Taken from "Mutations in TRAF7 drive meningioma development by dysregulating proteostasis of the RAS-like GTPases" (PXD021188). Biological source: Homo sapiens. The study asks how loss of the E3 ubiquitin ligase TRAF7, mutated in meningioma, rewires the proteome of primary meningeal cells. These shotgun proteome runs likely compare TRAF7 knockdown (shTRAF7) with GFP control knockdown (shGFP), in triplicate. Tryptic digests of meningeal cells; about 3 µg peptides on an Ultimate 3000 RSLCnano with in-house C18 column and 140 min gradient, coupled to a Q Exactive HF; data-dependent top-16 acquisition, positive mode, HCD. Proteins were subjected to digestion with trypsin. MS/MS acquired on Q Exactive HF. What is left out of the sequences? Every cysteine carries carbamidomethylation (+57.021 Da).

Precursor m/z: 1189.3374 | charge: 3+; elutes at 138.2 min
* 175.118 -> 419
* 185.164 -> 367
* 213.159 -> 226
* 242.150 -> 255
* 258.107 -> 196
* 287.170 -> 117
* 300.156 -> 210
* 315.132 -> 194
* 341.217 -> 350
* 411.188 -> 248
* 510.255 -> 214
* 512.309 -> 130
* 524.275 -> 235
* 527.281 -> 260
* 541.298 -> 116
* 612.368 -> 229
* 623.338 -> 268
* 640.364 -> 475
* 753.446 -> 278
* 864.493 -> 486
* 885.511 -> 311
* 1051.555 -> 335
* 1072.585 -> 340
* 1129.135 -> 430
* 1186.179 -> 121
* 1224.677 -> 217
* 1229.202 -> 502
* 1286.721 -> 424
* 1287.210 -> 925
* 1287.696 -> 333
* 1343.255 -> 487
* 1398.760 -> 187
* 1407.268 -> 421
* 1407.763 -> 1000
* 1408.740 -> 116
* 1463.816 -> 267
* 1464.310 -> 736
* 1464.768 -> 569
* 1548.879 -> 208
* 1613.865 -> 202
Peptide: VLQEGLLQLDSILSSLEPLHRPIESPGGSVLLR (prob. 0.90)
PTMs: none | Molecular formula: C159H269N43O49 | Precursor mass error: +0.7 ppm | Explained intensity: 73% | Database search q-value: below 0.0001 | From protein: E3 ubiquitin-protein ligase HUWE1 (HUWE1, Q7Z6Z7) | Location: 840-872 | Species: Homo sapiens | Stretches of unproven order: V1-L2, S11-I12, S14-E17, P18-R21, P22-E24, S25-L32
Fragment assignments: 175.118 y1; 885.511 y9; 1224.677 y12; 864.493 y16^2; 1072.585 y20^2; 1129.135 y21^2; 1229.202 y23^2; 1286.721 y24^2; 1343.255 y25^2; 1407.268 y26^2; 1463.816 y27^2; 1548.879 y29^2; 213.159 b2; 341.217 b3; 527.281 b5; 640.364 b6; 753.446 b7; 1398.760 y26-17^2; 510.255 b5-17; 623.338 b6-17; 185.164 a2; 612.368 a6; 242.150 internal-LQ; 258.107 internal-QE; 300.156 internal-EGL; 1407.763 y26^2 isotope; 1464.310 y27^2 isotope